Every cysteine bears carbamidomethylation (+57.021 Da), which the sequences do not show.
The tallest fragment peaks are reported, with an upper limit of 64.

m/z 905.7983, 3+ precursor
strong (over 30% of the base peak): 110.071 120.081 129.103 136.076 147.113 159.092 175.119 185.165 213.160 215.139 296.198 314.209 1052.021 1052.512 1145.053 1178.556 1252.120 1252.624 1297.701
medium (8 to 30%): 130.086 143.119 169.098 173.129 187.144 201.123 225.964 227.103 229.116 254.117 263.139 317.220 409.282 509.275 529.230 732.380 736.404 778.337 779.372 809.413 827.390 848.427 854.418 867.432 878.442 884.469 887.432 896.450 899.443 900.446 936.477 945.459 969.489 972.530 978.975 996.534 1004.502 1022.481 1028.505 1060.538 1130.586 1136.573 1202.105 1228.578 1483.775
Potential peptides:
- VLTLWFDYGHWPEVNEALVEGIK (confidence 90%)
Modifications: none | Molecular formula: C130H187N29O35 | Calculated mass: 2714.3744 Da | Error: -0.5 ppm | Bonds covered: 9 of 22 | Neutral mass: 2714.373 Da | Order taken from the database: V1-L2, F6-H10, P12-V14, N15-E20, G21-I22
Interpreted peaks: Imm-H 110.07 | Imm-F 120.08 | y1-18 129.10 | y1-17 130.09 | Imm-Y 136.08 | y1 147.11 | Imm-W 159.09 | a2 185.17 | internal-LT-28 187.14 | internal-EV-28 201.12 | b2 213.16 | internal-LT 215.14 | internal-PE 227.10 | internal-EV 229.12 | b3-18 296.20 | b3 314.21 | y3 317.22 | b4-18 409.28 | y17-18^2 969.49 | y9 972.53 | y18^2 1052.02 | y19^2 1145.05 | y21^2 1252.12 | y21^2 isotope 1252.62 | y12 1297.70 | y13 1483.78

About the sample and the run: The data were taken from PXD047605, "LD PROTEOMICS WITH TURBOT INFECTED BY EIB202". Sample organism: Scophthalmus maximus. Experimental condition: material: liver lipid droplets; time: 48 hours post-injection; treatment: PBS injection (control). Peptides were generated by digestion with trypsin. How were the spectra acquired? On Q Exactive HF, using HCD.